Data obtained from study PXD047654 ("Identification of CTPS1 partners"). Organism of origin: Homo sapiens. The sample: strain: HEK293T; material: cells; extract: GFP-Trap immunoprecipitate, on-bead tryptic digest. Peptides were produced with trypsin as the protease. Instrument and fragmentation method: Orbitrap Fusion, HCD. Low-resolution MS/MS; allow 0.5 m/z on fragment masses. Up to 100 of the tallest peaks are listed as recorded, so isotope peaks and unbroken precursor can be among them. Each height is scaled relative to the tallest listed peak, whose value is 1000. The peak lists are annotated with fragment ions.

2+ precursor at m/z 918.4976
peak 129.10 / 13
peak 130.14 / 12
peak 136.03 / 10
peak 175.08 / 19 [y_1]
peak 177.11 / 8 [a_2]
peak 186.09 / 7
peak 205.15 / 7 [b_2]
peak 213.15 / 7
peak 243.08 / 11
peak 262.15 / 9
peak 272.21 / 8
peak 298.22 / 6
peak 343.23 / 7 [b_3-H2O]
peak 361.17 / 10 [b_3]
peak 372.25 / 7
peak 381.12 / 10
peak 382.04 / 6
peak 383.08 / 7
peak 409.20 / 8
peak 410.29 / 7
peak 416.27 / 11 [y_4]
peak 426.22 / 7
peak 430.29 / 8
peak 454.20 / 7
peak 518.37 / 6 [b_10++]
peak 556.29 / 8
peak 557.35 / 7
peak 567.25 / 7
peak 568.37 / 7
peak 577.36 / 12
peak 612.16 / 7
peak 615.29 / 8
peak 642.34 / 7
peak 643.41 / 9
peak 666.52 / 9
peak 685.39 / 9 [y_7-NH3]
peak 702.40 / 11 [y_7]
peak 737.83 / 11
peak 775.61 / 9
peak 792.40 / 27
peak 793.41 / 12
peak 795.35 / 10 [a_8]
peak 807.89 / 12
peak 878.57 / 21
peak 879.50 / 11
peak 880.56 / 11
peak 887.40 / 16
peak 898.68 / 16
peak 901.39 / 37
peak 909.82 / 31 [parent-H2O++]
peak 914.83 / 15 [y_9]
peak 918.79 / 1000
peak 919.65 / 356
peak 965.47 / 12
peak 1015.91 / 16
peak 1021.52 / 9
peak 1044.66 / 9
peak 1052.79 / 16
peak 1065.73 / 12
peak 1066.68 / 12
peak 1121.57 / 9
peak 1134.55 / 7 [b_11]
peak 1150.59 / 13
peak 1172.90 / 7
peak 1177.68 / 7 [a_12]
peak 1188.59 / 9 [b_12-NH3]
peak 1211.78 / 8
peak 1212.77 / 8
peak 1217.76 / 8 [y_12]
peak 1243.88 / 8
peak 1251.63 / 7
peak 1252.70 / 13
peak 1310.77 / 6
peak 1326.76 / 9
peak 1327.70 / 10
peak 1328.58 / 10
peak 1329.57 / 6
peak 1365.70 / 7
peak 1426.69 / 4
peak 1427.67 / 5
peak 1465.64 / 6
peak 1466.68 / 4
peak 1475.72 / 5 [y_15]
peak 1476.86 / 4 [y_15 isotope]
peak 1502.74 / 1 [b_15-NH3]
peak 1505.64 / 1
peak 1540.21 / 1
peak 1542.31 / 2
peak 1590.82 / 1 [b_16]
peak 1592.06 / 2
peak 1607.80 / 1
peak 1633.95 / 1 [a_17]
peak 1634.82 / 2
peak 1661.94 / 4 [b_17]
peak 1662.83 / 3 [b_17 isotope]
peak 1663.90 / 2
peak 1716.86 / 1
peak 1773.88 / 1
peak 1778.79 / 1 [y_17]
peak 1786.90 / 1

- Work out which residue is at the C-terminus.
  Residue: arginine (R).

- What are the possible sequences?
  GFRNGSFGVLVATNVAAR [95%]

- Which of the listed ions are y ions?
  y1, y4, y7, y9, y12, y15 and y17.

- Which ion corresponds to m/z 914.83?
  It is y_9 at m/z 914.83: the last 9 residues (LVATNVAAR), charge 1+.